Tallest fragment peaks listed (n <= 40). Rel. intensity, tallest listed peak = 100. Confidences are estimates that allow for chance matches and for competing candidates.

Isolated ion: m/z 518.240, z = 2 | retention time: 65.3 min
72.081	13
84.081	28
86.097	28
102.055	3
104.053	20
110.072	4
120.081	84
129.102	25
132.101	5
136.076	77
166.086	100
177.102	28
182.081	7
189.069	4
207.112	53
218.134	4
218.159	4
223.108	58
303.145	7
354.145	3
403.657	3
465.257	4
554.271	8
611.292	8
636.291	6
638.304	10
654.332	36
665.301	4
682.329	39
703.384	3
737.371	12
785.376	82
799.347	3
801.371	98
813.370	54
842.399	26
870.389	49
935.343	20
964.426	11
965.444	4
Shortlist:
- AYYRGAMGF (confidence 99%)
Elemental formula: C48H66N12O12S
Share of listed intensity explained: 80%
Neutral mass: 1034.465 Da
Peak labels: 166.086 y1, 801.371 y7, 120.081 imm(F), 785.376 a7, 136.076 imm(Y), 223.108 y2, 813.370 b7, 207.112 a2, 870.389 b8, 682.329 b6, 654.332 a6, 842.399 a8, 104.053 imm(M), 964.426 y8, 638.304 y6, 611.292 b5, 554.271 b4, 189.069 int. MG, 665.301 b6-NH3, 354.145 y3

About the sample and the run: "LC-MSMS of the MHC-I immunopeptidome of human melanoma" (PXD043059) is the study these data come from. Species sampled: Homo sapiens. Sample conditions: extract: MHC class I immunoprecipitated peptides. Was there a digestion step? No, the peptides were measured without protease treatment. Measurements were performed with orbitrap as the instrument.